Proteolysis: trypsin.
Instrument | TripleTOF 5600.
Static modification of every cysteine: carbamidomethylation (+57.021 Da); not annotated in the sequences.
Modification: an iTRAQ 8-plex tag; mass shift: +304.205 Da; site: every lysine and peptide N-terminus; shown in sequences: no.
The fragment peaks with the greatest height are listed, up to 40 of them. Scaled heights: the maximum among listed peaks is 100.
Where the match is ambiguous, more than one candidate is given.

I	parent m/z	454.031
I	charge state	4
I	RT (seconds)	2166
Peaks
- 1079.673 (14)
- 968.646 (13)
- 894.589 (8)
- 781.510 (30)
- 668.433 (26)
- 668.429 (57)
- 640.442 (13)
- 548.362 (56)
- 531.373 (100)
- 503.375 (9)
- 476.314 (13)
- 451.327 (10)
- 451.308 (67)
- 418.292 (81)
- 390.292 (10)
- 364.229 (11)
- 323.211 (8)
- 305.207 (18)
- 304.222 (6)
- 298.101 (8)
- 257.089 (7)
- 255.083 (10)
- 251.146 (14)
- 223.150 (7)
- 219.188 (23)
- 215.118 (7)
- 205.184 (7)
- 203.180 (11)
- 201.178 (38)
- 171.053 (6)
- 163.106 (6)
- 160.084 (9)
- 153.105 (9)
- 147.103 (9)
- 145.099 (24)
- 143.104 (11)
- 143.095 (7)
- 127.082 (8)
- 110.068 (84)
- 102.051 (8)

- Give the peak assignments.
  {"y1 +K": 451.31, "y2 +P": 548.36, "b1 +I": 418.29, "b2 +L": 531.37, "b3 +H": 668.43, "b4 +L": 781.51, "b5 +L": 894.59, "b6^2+ +G": 476.31, "b7 +Q": 1079.67, "a1": 390.29, "a2": 503.38, "a3": 640.44, "internal LHL": 364.23, "Imm-H": 110.07, "whole tag": 305.21}

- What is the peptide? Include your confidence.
  ILHLLGQEGPK (confidence 0.99)

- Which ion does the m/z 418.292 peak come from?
  The ion at m/z 418.292 is b1, corresponding to the first residue (I), charge 1+.

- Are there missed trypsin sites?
  Zero.

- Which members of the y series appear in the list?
  y1 and y2.